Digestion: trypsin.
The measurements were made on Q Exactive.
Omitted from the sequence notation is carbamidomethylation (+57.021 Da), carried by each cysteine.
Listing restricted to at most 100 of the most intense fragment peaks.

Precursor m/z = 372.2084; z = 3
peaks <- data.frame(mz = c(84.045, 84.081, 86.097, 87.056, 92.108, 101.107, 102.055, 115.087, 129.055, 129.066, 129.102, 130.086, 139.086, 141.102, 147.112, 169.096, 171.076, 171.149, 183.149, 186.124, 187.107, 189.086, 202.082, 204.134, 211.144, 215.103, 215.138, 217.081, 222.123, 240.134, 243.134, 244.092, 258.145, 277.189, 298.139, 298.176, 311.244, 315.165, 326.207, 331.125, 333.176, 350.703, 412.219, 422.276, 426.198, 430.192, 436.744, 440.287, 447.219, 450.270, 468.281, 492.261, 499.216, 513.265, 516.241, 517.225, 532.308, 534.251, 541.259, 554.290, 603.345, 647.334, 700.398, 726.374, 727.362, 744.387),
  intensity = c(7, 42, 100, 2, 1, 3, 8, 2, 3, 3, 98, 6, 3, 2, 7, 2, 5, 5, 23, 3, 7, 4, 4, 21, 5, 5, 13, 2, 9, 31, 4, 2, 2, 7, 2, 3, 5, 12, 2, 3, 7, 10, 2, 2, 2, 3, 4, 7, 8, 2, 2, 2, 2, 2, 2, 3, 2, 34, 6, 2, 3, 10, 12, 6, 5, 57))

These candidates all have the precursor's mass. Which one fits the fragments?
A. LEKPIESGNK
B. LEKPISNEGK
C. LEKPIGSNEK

Option B. Counting the matched b and y ions gives 7 for A, 10 for B and 7 for C.

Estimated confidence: 99%
Marked peaks: 84.05 = E-H2O immonium | 84.08 = K-NH3 immonium | 86.10 = L/I immonium | 87.06 = N immonium | 101.11 = K immonium | 102.06 = E immonium | 129.10 = y(1)-H2O | 130.09 = y(1)-NH3 | 147.11 = y(1) | 183.15 = int PI-CO | 186.12 = y(2)-H2O | 187.11 = y(2)-NH3 | 202.08 = int SN | 204.13 = y(2) | 211.14 = int PI | 215.14 = a(2) | 240.13 = int EK-H2O | 243.13 = b(2) | 244.09 = int NE | 258.15 = int EK | 298.18 = int PIS | 315.17 = y(3)-H2O | 331.13 = int SNE | 333.18 = y(3) | 412.22 = int PISN | 430.19 = y(4)-NH3 | 436.74 = y(8)^2 | 440.29 = a(4) | 447.22 = y(4) | 450.27 = b(4)-H2O | 468.28 = b(4) | 492.26 = y(9)-H2O^2 | 516.24 = y(5)-H2O | 517.23 = y(5)-NH3 | 534.25 = y(5) | 541.26 = int PISNE | 647.33 = y(6) | 726.37 = y(7)-H2O | 727.36 = y(7)-NH3 | 744.39 = y(7)